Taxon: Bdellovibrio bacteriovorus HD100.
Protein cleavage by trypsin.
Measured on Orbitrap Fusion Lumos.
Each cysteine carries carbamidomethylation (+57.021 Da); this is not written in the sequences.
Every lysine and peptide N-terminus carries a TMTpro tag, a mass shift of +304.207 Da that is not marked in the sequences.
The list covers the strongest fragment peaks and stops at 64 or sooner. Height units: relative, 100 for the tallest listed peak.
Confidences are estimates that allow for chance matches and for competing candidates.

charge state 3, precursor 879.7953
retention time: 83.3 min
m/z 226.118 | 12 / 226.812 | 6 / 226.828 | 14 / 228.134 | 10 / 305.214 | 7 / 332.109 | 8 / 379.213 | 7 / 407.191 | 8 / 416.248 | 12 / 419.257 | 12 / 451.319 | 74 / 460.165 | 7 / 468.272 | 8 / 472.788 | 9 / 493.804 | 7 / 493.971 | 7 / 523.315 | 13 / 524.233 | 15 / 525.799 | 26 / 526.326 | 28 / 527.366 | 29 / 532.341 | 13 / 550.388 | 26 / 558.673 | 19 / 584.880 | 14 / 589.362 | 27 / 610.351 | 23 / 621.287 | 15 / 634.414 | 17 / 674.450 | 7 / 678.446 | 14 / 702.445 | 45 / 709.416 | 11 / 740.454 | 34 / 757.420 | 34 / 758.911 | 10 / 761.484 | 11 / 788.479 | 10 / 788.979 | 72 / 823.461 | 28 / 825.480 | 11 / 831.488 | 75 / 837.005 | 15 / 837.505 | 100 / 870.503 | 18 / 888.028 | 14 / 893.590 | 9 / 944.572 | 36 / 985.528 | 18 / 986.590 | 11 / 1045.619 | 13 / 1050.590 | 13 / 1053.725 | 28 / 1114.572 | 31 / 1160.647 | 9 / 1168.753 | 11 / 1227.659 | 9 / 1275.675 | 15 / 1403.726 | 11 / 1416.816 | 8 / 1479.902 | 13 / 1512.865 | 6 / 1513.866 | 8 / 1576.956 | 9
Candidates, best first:
- GTFFLDEIGDTSPQM[+15.9949]QVK - 99%
Formula: C105[13C]14H187N23[15N]4O37S; Error: -0.5 ppm; Intensity explained: 27%; Bonds covered: 11 of 17; Protein match: Nitrogen fixation specific regulatory protein NifA (nifA, Q6MRD2); Residues: 312-329; Order not shown by the fragments: G1-F3, G9-S12, P13-Q14
Assignments:
451.32 → y1
757.42 → b4
1114.57 → b7
525.80 → y6 2+
550.39 → y2
610.35 → b3
870.50 → b5
985.53 → b6
678.45 → y3
1050.59 → y6
761.48 → y4-CH4SO
825.48 → y4
986.59 → y6-CH4SO
1227.66 → b8
493.80 → y6-CH4SO 2+
305.21 → cleaved tag